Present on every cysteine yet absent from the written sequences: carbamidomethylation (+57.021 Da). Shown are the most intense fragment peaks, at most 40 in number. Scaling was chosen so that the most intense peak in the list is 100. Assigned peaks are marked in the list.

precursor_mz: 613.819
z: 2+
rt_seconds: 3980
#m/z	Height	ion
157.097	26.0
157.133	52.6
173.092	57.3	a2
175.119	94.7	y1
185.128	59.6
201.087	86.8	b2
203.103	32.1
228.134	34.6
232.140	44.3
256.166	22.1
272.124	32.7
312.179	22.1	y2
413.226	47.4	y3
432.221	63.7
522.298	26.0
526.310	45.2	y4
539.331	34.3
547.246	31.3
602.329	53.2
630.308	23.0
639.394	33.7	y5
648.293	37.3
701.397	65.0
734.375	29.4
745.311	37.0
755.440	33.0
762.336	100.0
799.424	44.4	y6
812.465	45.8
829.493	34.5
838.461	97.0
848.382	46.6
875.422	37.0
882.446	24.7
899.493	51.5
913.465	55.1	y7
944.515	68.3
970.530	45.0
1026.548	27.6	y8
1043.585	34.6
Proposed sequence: AELNCLLTHR
Certainty: firm
Other contenders: nothing close
Modifications: only the fixed ones; Monoisotopic mass: 1225.6237 Da; Intensity explained: 28%; Bond coverage: 8 of 9; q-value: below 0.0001; Observed mass: 1225.623 Da
Probably co-isolated: SMKGDTVEIINTDAEGR, 3+, precursor 612.63. Ions: 232.140 y2; 432.221 y4; 547.246 y5; 648.293 y6; 762.336 y7; 848.382 b8; 875.422 y8

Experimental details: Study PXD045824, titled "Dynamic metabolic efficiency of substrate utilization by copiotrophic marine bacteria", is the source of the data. Organisms in this study: Alteromonas macleodii and Ruegeria pomeroyi DSS-3. Experimental condition: strain: DSS-3; material: cells; medium: glucose + acetate. enzyme=trypsin. Which instrument? Orbitrap Fusion.